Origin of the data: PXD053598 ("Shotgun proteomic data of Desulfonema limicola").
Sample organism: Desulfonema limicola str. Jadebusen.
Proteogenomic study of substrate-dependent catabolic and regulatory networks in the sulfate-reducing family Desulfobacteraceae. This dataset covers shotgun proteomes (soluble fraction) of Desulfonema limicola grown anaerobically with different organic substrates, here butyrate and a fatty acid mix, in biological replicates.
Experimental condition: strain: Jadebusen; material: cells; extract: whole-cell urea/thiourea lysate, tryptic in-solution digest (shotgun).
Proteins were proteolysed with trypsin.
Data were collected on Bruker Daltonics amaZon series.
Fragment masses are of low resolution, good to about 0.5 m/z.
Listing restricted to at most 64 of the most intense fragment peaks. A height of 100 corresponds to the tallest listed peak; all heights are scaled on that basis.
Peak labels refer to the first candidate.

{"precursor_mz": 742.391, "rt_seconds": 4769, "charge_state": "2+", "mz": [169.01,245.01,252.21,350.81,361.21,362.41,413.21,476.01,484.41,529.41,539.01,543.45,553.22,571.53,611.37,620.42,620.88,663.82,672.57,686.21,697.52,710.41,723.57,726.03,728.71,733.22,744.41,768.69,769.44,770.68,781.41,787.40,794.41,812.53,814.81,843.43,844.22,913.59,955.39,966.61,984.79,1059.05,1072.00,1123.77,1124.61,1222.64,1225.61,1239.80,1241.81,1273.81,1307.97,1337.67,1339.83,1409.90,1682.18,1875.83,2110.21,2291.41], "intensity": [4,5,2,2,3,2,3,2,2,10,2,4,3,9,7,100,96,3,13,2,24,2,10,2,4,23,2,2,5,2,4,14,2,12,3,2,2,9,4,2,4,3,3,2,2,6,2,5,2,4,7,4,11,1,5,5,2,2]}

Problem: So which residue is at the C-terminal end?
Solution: Residue: lysine (K).

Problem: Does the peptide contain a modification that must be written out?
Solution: No reportable modification.

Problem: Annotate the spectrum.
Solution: y3 +TLK 361.21, y5 +PA 529.41, y7 +PA 697.52, y8 +D 812.53, y9 +T 913.59, y10 +A 984.79, y13 +PAS 1239.80, y13++ 620.42, y14++ +M 686.21, b2 +IM 245.01, b4 +PA 413.21, b6 +SA 571.53, b7 +T 672.57, b8 +D 787.40, b10 +PA 955.39, b12 +PA 1123.77, b14 +TL 1337.67, y8-H2O 794.41, y10-H2O 966.61, y13-NH3 1222.64, y13-H2O++ 611.37, b6-H2O 553.22, b8-H2O 769.44, a6 543.45, precursor-H2O++ 733.22

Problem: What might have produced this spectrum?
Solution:
* IMPASATDPAPATLK, 99%

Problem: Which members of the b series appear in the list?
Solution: b2, b4, b6, b7, b8, b10, b12 and b14.